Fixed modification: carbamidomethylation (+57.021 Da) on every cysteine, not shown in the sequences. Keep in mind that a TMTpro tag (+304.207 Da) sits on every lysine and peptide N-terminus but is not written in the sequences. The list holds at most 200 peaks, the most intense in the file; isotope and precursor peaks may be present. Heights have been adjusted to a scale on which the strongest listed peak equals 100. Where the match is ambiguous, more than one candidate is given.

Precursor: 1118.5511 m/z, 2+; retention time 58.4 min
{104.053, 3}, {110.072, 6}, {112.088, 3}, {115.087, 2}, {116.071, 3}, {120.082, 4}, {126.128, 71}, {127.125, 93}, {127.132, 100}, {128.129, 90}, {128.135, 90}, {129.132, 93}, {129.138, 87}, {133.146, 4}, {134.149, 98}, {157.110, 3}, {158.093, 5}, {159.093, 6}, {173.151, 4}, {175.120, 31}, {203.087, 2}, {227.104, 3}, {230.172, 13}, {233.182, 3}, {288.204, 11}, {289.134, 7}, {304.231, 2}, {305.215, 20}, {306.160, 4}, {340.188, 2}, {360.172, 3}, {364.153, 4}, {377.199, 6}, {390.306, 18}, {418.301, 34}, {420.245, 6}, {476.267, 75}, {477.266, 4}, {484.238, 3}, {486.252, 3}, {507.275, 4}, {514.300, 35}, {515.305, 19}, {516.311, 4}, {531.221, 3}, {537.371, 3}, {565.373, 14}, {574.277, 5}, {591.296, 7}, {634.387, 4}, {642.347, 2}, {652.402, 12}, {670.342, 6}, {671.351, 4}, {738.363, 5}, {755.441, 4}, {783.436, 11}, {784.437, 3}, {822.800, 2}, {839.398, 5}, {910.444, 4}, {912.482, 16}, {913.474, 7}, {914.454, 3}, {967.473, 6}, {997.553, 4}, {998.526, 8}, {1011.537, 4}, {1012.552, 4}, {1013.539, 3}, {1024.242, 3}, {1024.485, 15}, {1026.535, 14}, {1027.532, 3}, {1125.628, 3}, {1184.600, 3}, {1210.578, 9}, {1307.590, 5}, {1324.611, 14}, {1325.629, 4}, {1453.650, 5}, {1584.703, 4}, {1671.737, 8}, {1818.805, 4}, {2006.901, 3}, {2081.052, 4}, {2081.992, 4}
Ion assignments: 175.120 y(1), 306.160 y(2), 377.199 y(3), 476.267 y(4), 591.296 y(5), 738.363 y(6), 839.398 y(7), 910.444 y(8), 967.473 y(9), 484.238 y(9)^2+, 1024.485 y(10), 1210.578 y(11), 1324.611 y(12), 1453.650 y(13), 1584.703 y(14), 1671.737 y(15), 1818.805 y(16), 418.301 b(1), 565.373 b(2), 652.402 b(3), 783.436 b(4), 912.482 b(5), 1026.535 b(6), 157.110 y(1)-H2O, 158.093 y(1)-NH3, 289.134 y(2)-NH3, 360.172 y(3)-NH3, 574.277 y(5)-NH3, 1307.590 y(12)-NH3, 634.387 b(3)-H2O, 390.306 a(1), 537.371 a(2), 203.087 internal-AM, 364.153 internal-TFD, 104.053 M immonium, 112.088 R-NH3 immonium, 120.082 F immonium, 159.093 W immonium, 305.215 tag ion, 126.128 tag reporter, 127.125 tag reporter, 127.132 tag reporter, 128.129 tag reporter, 128.135 tag reporter, 129.132 tag reporter, 129.138 tag reporter, 133.146 tag reporter, 134.149 tag reporter, 477.266 y(4) isotope, 784.437 b(4) isotope, 1027.532 b(6) isotope
Proposed sequence: LFSMENWGGATFDVAMR
Probability: 99%
Chemical formula: C94[13C]7H151N23[15N]2O28S2
Theoretical neutral mass: 2235.0777 Da
Error: +4.4 ppm
Share of listed intensity explained: 85%
Bond coverage: 16 of 16
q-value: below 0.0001
Precursor neutral mass: 2235.088 Da
Residues whose order the peaks leave open: none

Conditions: The sample comes from Mus musculus. Conditions of this sample: material: medial prefrontal cortex. The sample was digested using trypsin. The measurements were made on Orbitrap Fusion Lumos.